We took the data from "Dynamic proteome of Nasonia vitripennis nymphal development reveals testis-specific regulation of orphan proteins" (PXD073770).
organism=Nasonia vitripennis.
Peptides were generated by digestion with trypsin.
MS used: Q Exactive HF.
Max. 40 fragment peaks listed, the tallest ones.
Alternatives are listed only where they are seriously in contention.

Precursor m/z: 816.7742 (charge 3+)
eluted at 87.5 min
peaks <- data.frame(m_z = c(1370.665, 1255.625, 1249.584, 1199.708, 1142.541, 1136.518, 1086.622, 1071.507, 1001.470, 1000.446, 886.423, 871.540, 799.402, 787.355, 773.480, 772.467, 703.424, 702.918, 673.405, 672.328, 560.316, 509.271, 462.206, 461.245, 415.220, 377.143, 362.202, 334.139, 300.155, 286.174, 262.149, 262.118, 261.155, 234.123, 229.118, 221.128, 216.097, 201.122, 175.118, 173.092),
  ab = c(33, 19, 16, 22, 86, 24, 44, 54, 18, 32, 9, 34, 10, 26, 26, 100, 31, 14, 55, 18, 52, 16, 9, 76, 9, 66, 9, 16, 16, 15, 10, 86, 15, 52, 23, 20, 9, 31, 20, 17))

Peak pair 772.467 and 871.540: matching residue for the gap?
They sit 99.073 apart, and that matches valine (V) (residue mass 99.068).

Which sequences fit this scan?
TALETSGLTM(+15.99)DIISQVVLVGAGTR (near certain)

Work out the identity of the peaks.
173.092 b2, 175.118 y1, 286.174 b3, 415.220 b4, 461.245 y5, 560.316 y6, 673.405 y7, 772.467 y8, 871.540 y9, 1086.622 y11, 1136.518 b11, 1199.708 y12, 1249.584 b12
Likely also present: NFDIAANVDYFTNK/2 at m/z 816.39, with 261.155 y2, 262.118 b2, 362.202 y3, 377.143 b3, 509.271 y4, 886.423 y7, 1071.507 y9, 1142.541 y10, 1255.625 y11, 1370.665 y12